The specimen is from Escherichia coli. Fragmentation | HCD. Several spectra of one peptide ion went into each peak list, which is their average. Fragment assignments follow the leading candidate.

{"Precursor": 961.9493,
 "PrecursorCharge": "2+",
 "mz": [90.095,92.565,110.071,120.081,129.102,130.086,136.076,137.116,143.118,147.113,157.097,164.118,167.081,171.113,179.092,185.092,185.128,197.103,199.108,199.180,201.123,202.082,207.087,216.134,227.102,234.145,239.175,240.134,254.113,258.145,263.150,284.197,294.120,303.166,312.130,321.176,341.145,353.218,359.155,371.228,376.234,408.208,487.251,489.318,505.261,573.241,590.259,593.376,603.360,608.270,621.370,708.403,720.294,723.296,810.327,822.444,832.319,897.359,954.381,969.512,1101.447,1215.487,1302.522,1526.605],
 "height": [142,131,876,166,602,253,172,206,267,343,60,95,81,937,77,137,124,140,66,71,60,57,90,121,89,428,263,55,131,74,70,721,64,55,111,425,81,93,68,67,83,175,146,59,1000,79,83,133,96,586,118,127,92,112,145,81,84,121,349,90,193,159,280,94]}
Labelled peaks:
ion	m/z
imm. H	110.071
imm. F	120.081
y1-18	129.102
y1-17	130.086
a2	143.118
y1	147.113
internal PS-28	157.097
internal PS-18	167.081
b2	171.113
internal PS	185.092
internal AL	185.128
internal LS	201.123
internal SN	202.082
y2-18	216.134
y2	234.145
b3	284.197
internal SHS-18	294.120
y3-18	303.166
internal SHS	312.130
y3	321.176
internal PSSS	359.155
y4	408.208
y5-18	487.251
y5	505.261
y6-18	590.259
a6	593.376
b6-18	603.360
y6	608.270
b6	621.370
b7	708.403
y14^2	720.294
y7	723.296
y8	810.327
b8	822.444
y9	897.359
y10	954.381
b9	969.512
y11	1101.447
y12	1215.487
y13	1302.522
y15	1526.605
Best match: VALLSHSNFGSSDCPSSSK
Conf.: confident, 99%
Formula: C80H127N23O30S | Monoisotopic mass: 1921.8840 Da | Cleavages seen: 17 of 18 | Protein: NADP-dependent malic enzyme (maeB, P76558) | Residues: 629-647